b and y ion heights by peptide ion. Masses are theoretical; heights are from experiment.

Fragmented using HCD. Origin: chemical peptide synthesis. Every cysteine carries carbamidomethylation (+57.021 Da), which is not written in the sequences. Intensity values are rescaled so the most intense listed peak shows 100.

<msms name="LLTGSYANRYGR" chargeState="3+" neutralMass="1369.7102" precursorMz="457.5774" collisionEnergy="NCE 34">
<mass>175.119 227.175 232.140 276.156 333.178 368.696 395.204 450.228 493.744 522.255 570.296 572.778 629.320 665.348 736.385</mass>
<RelativeIntensity>7 8 1 1 1 2 3 3 5 20 1 100 22 1 1</RelativeIntensity>
<label>"y1+" "b2+" "y2+" "y4++" "y5++" "y6++" "y3+" "y7++" "y8++" "y9++" "b10++" "y10++" "y11++" "y5+" "y6+"</label>
</msms>

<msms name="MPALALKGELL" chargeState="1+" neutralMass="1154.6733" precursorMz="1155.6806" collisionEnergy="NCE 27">
<mass>229.101 300.138 413.222 484.259 559.345 597.343 672.429 725.438 743.466 782.459 856.550 911.502 927.587 1024.586</mass>
<RelativeIntensity>3 3 11 49 42 62 29 62 14 31 15 87 5 100</RelativeIntensity>
<label>"b2+" "b3+" "b4+" "b5+" "y5+" "b6+" "y6+" "b7+" "y7+" "b8+" "y8+" "b9+" "y9+" "b10+"</label>
</msms>

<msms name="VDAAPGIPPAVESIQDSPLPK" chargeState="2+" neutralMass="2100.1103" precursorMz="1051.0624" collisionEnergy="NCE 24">
<mass>215.103 244.166 286.140 357.177 454.230 454.302 511.251 541.334 624.335 656.361 690.872 721.388 739.398 784.420 795.940 872.978 908.496 984.536 988.546 1113.579 1204.621 1212.647 1283.684 1380.737 1477.790 1590.874 1647.895 1744.948 1857.959</mass>
<RelativeIntensity>1 3 9 10 2 1 7 3 65 1 1 1 56 1 1 49 2 2 1 2 1 1 2 4 100 1 1 6 1</RelativeIntensity>
<label>"b2+" "y2+" "b3+" "b4+" "b5+" "y4+" "b6+" "y5+" "b7+" "y6+" "y13++" "b8+" "y14++" "y7+" "y15++" "y17++" "y18++" "y9+" "b11+" "y10+" "b13+" "y11+" "y12+" "y13+" "y14+" "y15+" "y16+" "y17+" "b19+"</label>
</msms>

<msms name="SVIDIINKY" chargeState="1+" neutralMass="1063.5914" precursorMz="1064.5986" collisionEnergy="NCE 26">
<mass>187.108 300.192 310.176 415.219 424.219 528.303 537.303 641.387 650.387 755.430 765.414 878.498 883.525</mass>
<RelativeIntensity>8 5 9 73 47 100 39 40 23 17 14 9 15</RelativeIntensity>
<label>"b2+" "b3+" "y2+" "b4+" "y3+" "b5+" "y4+" "b6+" "y5+" "b7+" "y6+" "y7+" "b8+"</label>
</msms>

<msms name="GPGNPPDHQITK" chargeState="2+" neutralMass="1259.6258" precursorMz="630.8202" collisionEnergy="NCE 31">
<mass>147.113 155.081 212.103 248.160 326.146 361.245 419.725 423.199 450.702 468.251 489.303 507.244 520.251 525.272 553.783 557.767 602.309 626.362 635.278 741.389 772.337 838.442 900.396 935.495 1013.480 1049.537 1106.559 1114.528</mass>
<RelativeIntensity>5 13 7 12 44 4 3 3 1 36 4 1 1 4 1 1 5 13 1 4 2 25 3 100 4 3 7 1</RelativeIntensity>
<label>"y1+" "b2+" "b3+" "y2+" "b4+" "y3+" "y7++" "b5+" "b9++" "y8++" "y4+" "b10++" "b6+" "y9++" "y10++" "b11++" "y11++" "y5+" "b7+" "y6+" "b8+" "y7+" "b9+" "y8+" "b10+" "y9+" "y10+" "b11+"</label>
</msms>

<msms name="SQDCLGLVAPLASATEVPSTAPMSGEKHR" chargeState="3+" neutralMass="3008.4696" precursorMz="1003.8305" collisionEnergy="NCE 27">
<mass>175.119 216.098 312.178 331.125 471.235 491.155 604.240 626.337 649.320 661.261 774.345 813.899 873.413 892.933 928.452 941.462 944.451 1012.499 1033.520 1069.039 1118.573 1175.115 1200.579 1203.626 1260.168 1297.632 1340.183 1396.700 1397.697 1525.743 1626.790 1784.860 1855.897</mass>
<RelativeIntensity>8 19 6 14 5 11 7 5 21 7 14 4 9 4 5 28 9 8 67 83 56 15 5 62 14 100 9 18 23 6 7 5 3</RelativeIntensity>
<label>"y1+" "b2+" "y2+" "b3+" "y8++" "b4+" "b5+" "y5+" "y12++" "b6+" "b7+" "y15++" "b8+" "y17++" "y18++" "y8+" "b9+" "y9+" "y20++" "y21++" "y22++" "y23++" "y11+" "y24++" "y25++" "y12+" "y26++" "y13+" "y27++" "y14+" "y15+" "y17+" "y18+"</label>
</msms>

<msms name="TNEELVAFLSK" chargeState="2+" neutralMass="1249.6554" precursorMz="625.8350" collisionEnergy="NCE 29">
<mass>147.113 216.098 234.145 345.140 347.229 474.183 494.297 565.334 664.403 777.487 906.529 1035.572 1149.615</mass>
<RelativeIntensity>54 99 34 48 26 16 43 93 100 92 80 73 10</RelativeIntensity>
<label>"y1+" "b2+" "y2+" "b3+" "y3+" "b4+" "y4+" "y5+" "y6+" "y7+" "y8+" "y9+" "y10+"</label>
</msms>

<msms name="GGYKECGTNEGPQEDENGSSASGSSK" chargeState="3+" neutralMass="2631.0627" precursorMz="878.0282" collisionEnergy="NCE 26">
<mass>136.074 234.145 378.198 465.230 536.267 577.233 623.299 625.759 689.788 695.282 710.332 740.313 754.310 767.353 768.824 811.823 853.351 881.396 967.394 1010.439 1096.436 1125.465 1153.458 1254.508 1479.619</mass>
<RelativeIntensity>21 11 24 49 22 16 50 18 16 29 28 100 26 70 66 24 33 61 26 36 50 83 62 50 14</RelativeIntensity>
<label>"Imm-Y" "y2+" "y4+" "y5+" "y6+" "b11++" "y7+" "b12++" "b13++" "b6+" "y8+" "y15++" "b14++" "y9+" "y16++" "b15++" "b8+" "y10+" "b9+" "y11+" "b10+" "y12+" "b11+" "y13+" "y15+"</label>
</msms>

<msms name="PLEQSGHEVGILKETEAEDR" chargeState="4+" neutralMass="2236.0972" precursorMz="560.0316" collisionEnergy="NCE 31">
<mass>175.119 211.144 290.146 340.187 375.182 419.188 439.704 468.245 489.230 489.238 490.226 506.603 517.749 540.286 542.609 545.772 555.277 574.291 619.268 630.825 630.833 633.313 676.327 680.359 714.022 720.316 744.881 749.358 849.358 885.437 977.453 977.469 1034.490</mass>
<RelativeIntensity>40 65 43 13 50 21 72 14 33 33 69 27 53 13 15 25 11 36 43 65 65 36 100 69 71 79 34 16 59 34 22 22 13</RelativeIntensity>
<label>"y1+" "b2+" "y2+" "b3+" "b7++" "y3+" "b8++" "b4+" "y8++" "b9++" "y4+" "b14+++" "b10++" "b15+++" "y14+++" "y9++" "b5+" "b11++" "y5+" "y11++" "b12++" "y17+++" "y18+++" "y12++" "y19+++" "y6+" "y13++" "b7+" "y7+" "y16++" "y8+" "b9+" "b10+"</label>
</msms>

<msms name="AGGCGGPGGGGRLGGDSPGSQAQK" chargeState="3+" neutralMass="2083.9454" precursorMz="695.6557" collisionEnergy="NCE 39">
<mass>129.066 147.113 186.087 275.171 346.118 346.208 460.161 561.299 618.321 707.855 715.373 736.366 764.877 802.405 813.403 841.914 870.425 950.440 1031.475</mass>
<RelativeIntensity>55 70 34 50 16 59 11 22 22 23 67 36 79 58 99 57 100 19 15</RelativeIntensity>
<label>"b2+" "y1+" "b3+" "y2+" "b4+" "y3+" "b6+" "y5+" "y6+" "y15++" "y7+" "y16++" "y17++" "y8+" "y18++" "y19++" "y20++" "y21++" "y11+"</label>
</msms>

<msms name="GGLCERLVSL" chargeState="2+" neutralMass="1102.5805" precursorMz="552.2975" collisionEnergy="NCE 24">
<mass>115.050 132.102 219.134 228.134 318.202 337.158 388.165 393.700 431.286 438.734 443.234 486.750 495.276 517.208 523.787 587.388 673.309 716.430 786.393 876.461 885.461 972.493 989.545</mass>
<RelativeIntensity>1 12 93 5 5 1 3 7 1 8 18 20 9 1 1 6 6 15 20 27 100 14 1</RelativeIntensity>
<label>"b2+" "y1+" "y2+" "b3+" "y3+" "b6++" "b4+" "b7++" "y4+" "y7++" "b8++" "b9++" "y8++" "b5+" "y9++" "y5+" "b6+" "y6+" "b7+" "y7+" "b8+" "b9+" "y8+"</label>
</msms>

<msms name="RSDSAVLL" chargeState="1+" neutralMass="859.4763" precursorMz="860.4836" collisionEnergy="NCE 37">
<mass>244.140 245.186 359.167 446.199 517.237 616.305 729.389</mass>
<RelativeIntensity>13 6 100 13 17 20 20</RelativeIntensity>
<label>"b2+" "y2+" "b3+" "b4+" "b5+" "b6+" "b7+"</label>
</msms>

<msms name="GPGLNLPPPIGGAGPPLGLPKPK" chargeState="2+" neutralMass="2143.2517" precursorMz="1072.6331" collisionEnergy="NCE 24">
<mass>147.113 244.166 325.187 439.230 469.313 552.314 639.419 649.367 699.927 748.453 796.980 853.522 910.543 946.608 956.556 995.596 999.580 1003.630 1013.578 1070.599 1131.688 1141.636 1188.710 1198.658 1398.847 1495.900 1592.952 1675.953 1706.036</mass>
<RelativeIntensity>2 4 3 4 18 54 3 13 2 6 100 10 4 5 7 4 2 5 4 2 6 3 10 4 4 19 83 7 2</RelativeIntensity>
<label>"y1+" "y2+" "b4+" "b5+" "y4+" "b6+" "y6+" "b7+" "y15++" "y16++" "y17++" "y18++" "y19++" "y9+" "b10+" "y21++" "b22++" "y10+" "b11+" "b12+" "y12+" "b13+" "y13+" "b14+" "y15+" "y16+" "y17+" "b19+" "y18+"</label>
</msms>

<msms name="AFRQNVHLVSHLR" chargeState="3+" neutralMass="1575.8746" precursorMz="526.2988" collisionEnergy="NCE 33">
<mass>175.119 219.113 256.651 288.203 306.185 309.161 358.696 362.727 375.214 425.262 427.225 431.256 483.767 503.272 512.294 533.301 576.817 611.362 617.315 645.347 716.384 724.446 853.443 861.505 1065.595 1152.627</mass>
<RelativeIntensity>25 2 2 5 2 3 5 5 3 8 80 18 31 2 53 9 6 100 30 7 75 82 17 15 1 2</RelativeIntensity>
<label>"y1+" "b2+" "y4++" "y2+" "y5++" "b5++" "b6++" "y6++" "b3+" "y3+" "b7++" "y7++" "b8++" "b4+" "y4+" "b9++" "b10++" "y5+" "b5+" "b11++" "b6+" "y6+" "b7+" "y7+" "b9+" "b10+"</label>
</msms>